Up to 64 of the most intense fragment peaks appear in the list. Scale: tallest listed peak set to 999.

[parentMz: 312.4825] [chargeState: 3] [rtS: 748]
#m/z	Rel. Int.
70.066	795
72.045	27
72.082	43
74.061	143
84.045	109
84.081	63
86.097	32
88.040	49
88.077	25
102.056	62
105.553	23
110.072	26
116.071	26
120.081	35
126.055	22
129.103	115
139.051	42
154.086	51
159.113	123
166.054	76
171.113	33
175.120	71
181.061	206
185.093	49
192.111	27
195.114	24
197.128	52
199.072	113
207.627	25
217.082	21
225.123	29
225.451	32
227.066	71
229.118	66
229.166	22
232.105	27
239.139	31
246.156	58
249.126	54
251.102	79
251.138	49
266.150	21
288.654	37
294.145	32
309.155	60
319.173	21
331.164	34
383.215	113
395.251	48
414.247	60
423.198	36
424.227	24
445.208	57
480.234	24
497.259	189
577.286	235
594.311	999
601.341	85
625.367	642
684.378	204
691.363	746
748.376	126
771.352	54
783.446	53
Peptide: EDPPNHAR
P(correct): 99%
Other candidates: none
Mods: none; Elemental formula: C38H58N14O14; Theoretical neutral mass: 934.4257 Da; Bonds covered: 6 of 7; Species: Homo sapiens; Residues whose order the peaks leave open: E1-D2
Annotation: immonium P (70.066), immonium E-H2O (84.045), immonium D (88.040), a1 (102.056), immonium H (110.072), y1 (175.120), y3²⁺ (192.111), PP internal (195.114), a2 (217.082), b2-H2O (227.066), y2 (246.156), PPN internal (309.155), y3 (383.215), y4-NH3 (480.234), y4 (497.259), y5-NH3 (577.286), y5 (594.311), y6 (691.363)

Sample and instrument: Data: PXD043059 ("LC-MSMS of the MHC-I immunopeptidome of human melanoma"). The sample comes from Homo sapiens. The sample: extract: MHC class I immunoprecipitated peptides. The peptides under study were measured in the absence of a protease digestion step. For these measurements the instrument was orbitrap.